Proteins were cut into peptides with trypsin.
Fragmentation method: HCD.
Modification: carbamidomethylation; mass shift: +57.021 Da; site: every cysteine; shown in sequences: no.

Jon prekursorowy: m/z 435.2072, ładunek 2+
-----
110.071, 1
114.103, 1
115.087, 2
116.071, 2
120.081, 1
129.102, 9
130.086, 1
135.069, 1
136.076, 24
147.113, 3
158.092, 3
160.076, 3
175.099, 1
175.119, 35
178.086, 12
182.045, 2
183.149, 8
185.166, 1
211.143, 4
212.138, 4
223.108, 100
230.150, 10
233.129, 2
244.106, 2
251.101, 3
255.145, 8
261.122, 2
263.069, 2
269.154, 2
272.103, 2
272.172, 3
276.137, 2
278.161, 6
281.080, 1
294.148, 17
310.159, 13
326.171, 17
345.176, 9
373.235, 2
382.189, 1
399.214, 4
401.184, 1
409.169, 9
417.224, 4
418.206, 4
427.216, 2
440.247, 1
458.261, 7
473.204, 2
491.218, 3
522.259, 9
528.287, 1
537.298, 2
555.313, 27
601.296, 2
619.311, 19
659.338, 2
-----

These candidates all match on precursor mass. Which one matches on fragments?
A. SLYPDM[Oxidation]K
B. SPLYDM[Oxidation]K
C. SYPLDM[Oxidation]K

Which one? C, SYPLDM[Oxidation]K. A count of matched b and y ions gives 3 for A, 3 for B and 6 for C.

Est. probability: 99%
Ion assignments: 223.108: a2+; 555.313: y5-CH4SO+; 136.076: Y immonium; 619.311: y5+; 294.148: y2+; 326.171: internal PLD; 310.159: y5++; 230.150: y2-CH4SO+; 522.259: y4+; 129.102: y1-H2O+; 345.176: y3-CH4SO+; 183.149: internal PL-CO; 458.261: y4-CH4SO+; 278.161: y5-CH4SO++; 211.143: internal PL; 147.113: y1+; 251.101: b2+; 263.069: internal DM[Oxidation]; 233.129: internal YP-CO; 473.204: internal PLDM[Oxidation]; 276.137: y2-H2O+; 261.122: internal YP; 601.296: y5-H2O+; 130.086: y1-NH3+